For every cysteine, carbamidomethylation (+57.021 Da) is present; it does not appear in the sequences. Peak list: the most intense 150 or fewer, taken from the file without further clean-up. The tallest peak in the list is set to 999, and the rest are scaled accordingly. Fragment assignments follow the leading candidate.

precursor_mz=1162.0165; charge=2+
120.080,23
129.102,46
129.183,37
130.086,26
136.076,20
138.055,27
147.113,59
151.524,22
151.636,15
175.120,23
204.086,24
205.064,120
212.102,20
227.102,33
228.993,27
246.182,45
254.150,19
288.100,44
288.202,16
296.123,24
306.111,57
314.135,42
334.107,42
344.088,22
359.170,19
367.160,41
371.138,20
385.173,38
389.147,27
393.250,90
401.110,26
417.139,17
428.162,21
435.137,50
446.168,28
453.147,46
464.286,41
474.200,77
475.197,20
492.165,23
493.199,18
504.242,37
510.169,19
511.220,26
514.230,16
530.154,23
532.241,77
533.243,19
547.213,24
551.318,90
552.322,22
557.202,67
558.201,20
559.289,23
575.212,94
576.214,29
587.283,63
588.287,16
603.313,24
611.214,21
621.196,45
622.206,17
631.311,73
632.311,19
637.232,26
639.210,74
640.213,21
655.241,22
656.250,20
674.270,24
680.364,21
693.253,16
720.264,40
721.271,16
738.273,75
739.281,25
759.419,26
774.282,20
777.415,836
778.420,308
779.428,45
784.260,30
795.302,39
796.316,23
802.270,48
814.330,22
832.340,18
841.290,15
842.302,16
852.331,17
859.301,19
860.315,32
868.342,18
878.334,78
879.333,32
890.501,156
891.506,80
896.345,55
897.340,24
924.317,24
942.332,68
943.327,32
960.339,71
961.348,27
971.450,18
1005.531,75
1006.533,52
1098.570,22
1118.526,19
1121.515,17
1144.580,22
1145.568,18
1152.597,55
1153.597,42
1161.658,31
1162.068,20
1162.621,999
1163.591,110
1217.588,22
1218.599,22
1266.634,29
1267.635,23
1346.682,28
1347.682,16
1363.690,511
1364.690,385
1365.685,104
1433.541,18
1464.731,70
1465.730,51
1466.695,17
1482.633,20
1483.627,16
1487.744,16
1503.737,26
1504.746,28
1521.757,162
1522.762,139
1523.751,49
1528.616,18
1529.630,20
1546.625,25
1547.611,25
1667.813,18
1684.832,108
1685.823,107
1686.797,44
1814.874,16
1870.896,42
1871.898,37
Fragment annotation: y1 = 147.11, y2 = 246.18, y3 = 393.25, y4 = 464.29, y5 = 551.32, y6 = 680.36, y7 = 777.42, y8 = 890.50, y9 = 1005.53, y10 = 1152.60, y11 = 1266.63, y12 = 1363.69, y13 = 1464.73, y14 = 1521.76, y15 = 1684.83, y17 = 1870.90, b2 = 205.06, b3 = 306.11, b4 = 453.15, b5 = 510.17, b6 = 639.21, b7 = 802.27, b8 = 859.30, b9 = 960.34, b13 = 1433.54, b14 = 1546.63, y1-18 = 129.10, y1-17 = 130.09, y12-17 = 1346.68, y14-18 = 1503.74, y14-17 = 1504.75, y15-17 = 1667.81, b3-18 = 288.10, b4-64 = 389.15, b4-18 = 435.14, b5-64 = 446.17, b5-18 = 492.17, b6-64 = 575.21, b6-18 = 621.20, b7-64 = 738.27, b7-18 = 784.26, b8-64 = 795.30, b8-18 = 841.29, b9-64 = 896.35, b9-18 = 942.33, b14-18 = 1528.62, a6 = 611.21, a7 = 774.28, int. PN = 212.10, int. PE = 227.10, int. PES-18 = 296.12, int. PES = 314.14, int. M[+15.9949]GE = 334.11, int. PNF = 359.17, int. PESA = 385.17, int. PNFD = 474.20, int. PESAF = 532.24, int. PNFDI = 587.28, int. PESAFV = 631.31, F immonium = 120.08, Y immonium = 136.08, int. PESAF 13C = 533.24, y5 13C = 552.32, b6-64 13C = 576.21, int. PNFDI 13C = 588.29, int. PESAFV 13C = 632.31, b6 13C = 640.21, b7-64 13C = 739.28, y7 13C = 778.42, y7 13C2 = 779.43, y8 13C = 891.51, b9-18 13C = 943.33, b9 13C = 961.35, y9 13C = 1006.53, y10 13C = 1153.60, y11 13C = 1267.64, y12-17 13C = 1347.68, y12 13C = 1364.69, y12 13C2 = 1365.69, y13 13C = 1465.73, y14 13C = 1522.76, b14-18 13C = 1529.63, y15 13C = 1685.82, y17 13C = 1871.90
Proposed peptide: M[+15.9949]GTM[+15.9949]GEYGTPNFDIPESAFVK (confidence 0.99)
Calculated mass: 2322.0184 Da
Precursor error: +0.0 ppm
Intensity explained: 69%
Bond coverage: 19 of 20
Observed mass: 2322.018 Da
Residues whose order the peaks leave open: M1-G2

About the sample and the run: Sample conditions: organism: Metallosphaera javensis and Candidatus Micrarchaeota ARM-1; material: whole cells; treatment: co-culture with symbiont ARM-1. Cleavage enzyme: trypsin. These are HCD spectra acquired on Orbitrap Exploris 480.